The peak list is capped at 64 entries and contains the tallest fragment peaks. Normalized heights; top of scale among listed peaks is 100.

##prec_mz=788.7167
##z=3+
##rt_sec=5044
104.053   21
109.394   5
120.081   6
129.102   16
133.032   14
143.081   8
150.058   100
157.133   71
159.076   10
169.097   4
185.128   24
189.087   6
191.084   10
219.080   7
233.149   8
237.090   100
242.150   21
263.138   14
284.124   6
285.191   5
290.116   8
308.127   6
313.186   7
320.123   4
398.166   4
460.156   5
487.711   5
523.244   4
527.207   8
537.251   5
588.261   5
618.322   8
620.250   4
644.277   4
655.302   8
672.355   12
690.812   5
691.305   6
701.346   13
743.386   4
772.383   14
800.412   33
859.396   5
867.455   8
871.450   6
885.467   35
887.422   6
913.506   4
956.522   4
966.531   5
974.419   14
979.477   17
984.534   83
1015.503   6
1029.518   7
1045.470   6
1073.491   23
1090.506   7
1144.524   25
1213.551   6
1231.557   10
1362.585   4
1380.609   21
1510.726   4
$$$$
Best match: AIGASEDKLVPADNEKGFDVASM 99%
PTMs: none | Calculated monoisotopic mass: 2363.1315 Da | Mass error: -1.4 ppm | Cleavages seen: 11 of 22 | Species: Homo sapiens | Precursor neutral mass: 2363.128 Da | Order not fixed by the main ion series: A1-I2, S5-K8, P11-E15, K16-D19
Annotated peaks: imm(M) (104.053), imm(F) (120.081), y1 (150.058), a2 (157.133), int(AS) (159.076), int(PA) (169.097), b2 (185.128), y2-H2O (219.080), y2 (237.090), b3 (242.150), int(PAD) (284.124), a4 (285.191), y3-H2O (290.116), y3 (308.127), b4 (313.186), int(GFD) (320.123), int(PADN) (398.166), int(PADNE) (527.207), int(PADNEK) (655.302), y13++ (690.812), b8 (772.383), b9-H2O (867.455), b9 (885.467), b10-H2O (966.531), b19++ (979.477), b10 (984.534), y21++ (1090.506), y13-H2O (1362.585), y13 (1380.609), b15 (1510.726)

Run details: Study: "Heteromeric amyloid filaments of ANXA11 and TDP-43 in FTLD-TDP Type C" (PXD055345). Sample origin: Homo sapiens. Sample details: material: prefrontal cortex, sarkosyl-insoluble filament extract; clinical group: FTLD-TDP type C; extract: sarkosyl-insoluble, chymotrypsin digest; fraction: 2. Peptides were produced with chymotrypsin as the protease. Instrument: Q Exactive Plus; fragmentation: HCD.